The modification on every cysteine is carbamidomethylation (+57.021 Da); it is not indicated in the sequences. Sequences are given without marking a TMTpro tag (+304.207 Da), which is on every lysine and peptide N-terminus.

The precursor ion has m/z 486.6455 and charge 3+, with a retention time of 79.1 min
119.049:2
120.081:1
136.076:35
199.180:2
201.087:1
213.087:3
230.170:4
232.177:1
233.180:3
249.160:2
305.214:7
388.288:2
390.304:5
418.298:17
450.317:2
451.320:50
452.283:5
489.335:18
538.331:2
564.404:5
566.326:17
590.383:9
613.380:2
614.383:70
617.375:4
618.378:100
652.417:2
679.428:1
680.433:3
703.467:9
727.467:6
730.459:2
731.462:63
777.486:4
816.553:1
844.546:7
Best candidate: IAELIYK [near certain]
PTMs: only the fixed ones
Monoisotopic mass: 1456.9150 Da
Bond coverage: 6 of 6
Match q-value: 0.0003
Protein's organism: Rattus norvegicus
Observed mass: 1456.915 Da
Stretches of unproven order: none
Peak labels:
  451.320 y1
  614.383 y2
  727.467 y3
  418.298 b1
  489.335 b2
  618.378 b3
  731.462 b4
  844.546 b5
  390.304 a1
  590.383 a3
  703.467 a4
  816.553 a5
  201.087 AE internal
  136.076 Y immonium
  305.214 tag ion

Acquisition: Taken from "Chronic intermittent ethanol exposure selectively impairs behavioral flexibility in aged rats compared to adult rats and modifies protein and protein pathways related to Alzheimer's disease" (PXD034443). The sample derives from Rattus norvegicus. Experimental condition: material: hippocampus; time: aged (70 weeks old at start); tmt mix: ethanol gavage and water gavage rats; fraction: 15. Proteins were digested with trypsin. The mass spectrometer was Q Exactive HF.